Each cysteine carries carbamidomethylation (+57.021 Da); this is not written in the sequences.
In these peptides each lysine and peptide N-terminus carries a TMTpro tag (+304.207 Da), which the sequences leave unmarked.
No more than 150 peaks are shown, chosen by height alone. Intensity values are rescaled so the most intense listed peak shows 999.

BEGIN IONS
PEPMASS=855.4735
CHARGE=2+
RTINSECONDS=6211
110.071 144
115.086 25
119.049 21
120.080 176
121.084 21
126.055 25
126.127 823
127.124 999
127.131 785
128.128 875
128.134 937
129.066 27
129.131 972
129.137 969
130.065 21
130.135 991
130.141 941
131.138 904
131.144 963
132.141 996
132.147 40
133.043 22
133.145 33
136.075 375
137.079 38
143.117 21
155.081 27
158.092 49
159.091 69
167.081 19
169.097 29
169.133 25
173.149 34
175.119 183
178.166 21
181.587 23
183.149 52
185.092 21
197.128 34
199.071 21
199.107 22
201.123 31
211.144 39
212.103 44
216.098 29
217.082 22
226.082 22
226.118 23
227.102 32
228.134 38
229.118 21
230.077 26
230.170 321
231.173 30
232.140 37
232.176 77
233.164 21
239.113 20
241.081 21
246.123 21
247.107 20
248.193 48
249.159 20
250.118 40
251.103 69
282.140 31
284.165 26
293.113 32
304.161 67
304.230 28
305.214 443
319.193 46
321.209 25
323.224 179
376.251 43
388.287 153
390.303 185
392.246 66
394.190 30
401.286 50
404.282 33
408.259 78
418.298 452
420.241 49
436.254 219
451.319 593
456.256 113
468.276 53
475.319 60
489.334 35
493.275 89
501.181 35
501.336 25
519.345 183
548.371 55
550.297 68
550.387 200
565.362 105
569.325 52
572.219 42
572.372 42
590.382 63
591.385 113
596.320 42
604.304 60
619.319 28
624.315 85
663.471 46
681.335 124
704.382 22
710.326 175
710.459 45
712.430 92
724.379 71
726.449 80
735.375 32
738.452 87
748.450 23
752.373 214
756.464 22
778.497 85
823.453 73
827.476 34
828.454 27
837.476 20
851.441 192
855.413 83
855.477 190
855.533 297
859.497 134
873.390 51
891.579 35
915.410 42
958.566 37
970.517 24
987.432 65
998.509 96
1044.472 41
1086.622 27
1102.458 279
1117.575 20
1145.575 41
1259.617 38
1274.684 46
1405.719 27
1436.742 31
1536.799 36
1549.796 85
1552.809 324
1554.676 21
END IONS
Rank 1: MGMGAVFFNK
Confidence: 99%
Lower-ranked matches: none in contention
Mods: only the fixed ones | Formula: C66[13C]14H126N14[15N]4O18S2 | Calculated monoisotopic mass: 1708.9290 Da | Mass error: +2.0 ppm | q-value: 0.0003 | Source protein: Mitochondrial 10-formyltetrahydrofolate dehydrogenase (Aldh1l2, Q8K009) | Protein positions: 715-724 | Species: Mus musculus
Fragment ions:
* 120.080 = immonium F
* 121.084 = immonium F 13C
* 126.127 = tag reporter
* 127.124 = tag reporter
* 127.131 = tag reporter
* 128.128 = tag reporter
* 128.134 = tag reporter
* 129.131 = tag reporter
* 129.137 = tag reporter
* 130.135 = tag reporter
* 130.141 = tag reporter
* 131.138 = tag reporter
* 131.144 = tag reporter
* 132.141 = tag reporter
* 132.147 = tag reporter
* 133.145 = tag reporter
* 228.134 = int. GAV
* 305.214 = cleaved tag
* 408.259 = a1+
* 436.254 = b1+
* 451.319 = y1+
* 493.275 = b2+
* 565.362 = y2+
* 596.320 = a3+
* 624.315 = b3+
* 681.335 = b4+
* 712.430 = y3+
* 724.379 = a5+
* 752.373 = b5+
* 851.441 = b6+
* 859.497 = y4+
* 958.566 = y5+
* 970.517 = a7+
* 998.509 = b7+
* 1086.622 = y7+
* 1145.575 = b8+
* 1259.617 = b9+
* 1274.684 = y9+

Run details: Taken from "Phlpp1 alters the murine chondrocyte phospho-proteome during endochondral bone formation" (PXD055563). The sample under study is from Mus musculus. Sample conditions: material: chondrocytes; extract: total protein (unenriched); fraction: 01. The peptides come from proteins digested with trypsin. The experiment used Orbitrap Fusion Lumos as its mass spectrometer.